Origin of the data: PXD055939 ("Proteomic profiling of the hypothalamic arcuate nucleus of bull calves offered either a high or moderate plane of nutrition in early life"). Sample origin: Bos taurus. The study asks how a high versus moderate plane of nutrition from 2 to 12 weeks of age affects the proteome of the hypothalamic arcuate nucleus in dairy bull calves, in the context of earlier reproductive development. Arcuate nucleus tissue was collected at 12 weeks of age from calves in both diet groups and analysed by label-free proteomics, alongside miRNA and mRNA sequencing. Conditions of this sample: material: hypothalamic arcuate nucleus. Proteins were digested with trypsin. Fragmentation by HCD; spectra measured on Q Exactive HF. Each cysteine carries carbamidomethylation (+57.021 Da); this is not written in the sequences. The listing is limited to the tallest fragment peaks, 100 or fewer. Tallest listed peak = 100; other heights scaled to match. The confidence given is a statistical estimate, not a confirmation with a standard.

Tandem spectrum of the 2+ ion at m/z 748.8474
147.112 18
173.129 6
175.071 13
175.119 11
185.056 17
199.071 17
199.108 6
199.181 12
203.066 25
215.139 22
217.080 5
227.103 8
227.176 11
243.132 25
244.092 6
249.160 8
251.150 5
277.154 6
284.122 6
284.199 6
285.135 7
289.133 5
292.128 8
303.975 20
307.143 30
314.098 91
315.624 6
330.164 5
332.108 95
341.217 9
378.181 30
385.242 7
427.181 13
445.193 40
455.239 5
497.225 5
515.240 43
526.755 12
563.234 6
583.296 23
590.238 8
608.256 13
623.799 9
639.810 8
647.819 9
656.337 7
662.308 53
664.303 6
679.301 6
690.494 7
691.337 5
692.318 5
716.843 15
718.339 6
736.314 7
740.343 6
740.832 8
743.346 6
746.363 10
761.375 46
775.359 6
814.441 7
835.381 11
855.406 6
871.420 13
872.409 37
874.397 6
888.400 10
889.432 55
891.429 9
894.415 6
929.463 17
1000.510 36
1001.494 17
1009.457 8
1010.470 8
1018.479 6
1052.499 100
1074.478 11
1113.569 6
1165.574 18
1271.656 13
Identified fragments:
m/z 147.112: y1+
m/z 307.143: y2+
m/z 378.181: y3+
m/z 515.240: y4+
m/z 662.308: y5+
m/z 761.375: y6+
m/z 889.432: y7+
m/z 1052.499: y8+
m/z 526.755: y8++
m/z 1165.574: y9+
m/z 583.296: y9++
m/z 647.819: y10++
m/z 691.337: y11++
m/z 203.066: b2+
m/z 332.108: b3+
m/z 445.193: b4+
m/z 608.256: b5+
m/z 736.314: b6+
m/z 835.381: b7+
m/z 289.133: y2-H2O+
m/z 497.225: y4-H2O+
m/z 872.409: y7-NH3+
m/z 185.056: b2-H2O+
m/z 314.098: b3-H2O+
m/z 427.181: b4-H2O+
m/z 590.238: b5-H2O+
m/z 175.071: a2+
m/z 199.071: internal SE-H2O
m/z 215.139: internal EL-CO
m/z 217.080: internal SE
m/z 243.132: internal EL
m/z 249.160: internal LY-CO
m/z 277.154: internal LY
m/z 285.135: internal FH
m/z 292.128: internal YQ
m/z 330.164: internal SEL
m/z 455.239: internal VFHA
Peptide candidates:
- DSELYQVFHACK | confident
Formula: C66H97N17O21S | Precursor error: +2.5 ppm | Matched intensity: 70% | Protein: Dihydropyrimidinase-related protein 5 (DPYSL5, A8E641) | Species: Bos taurus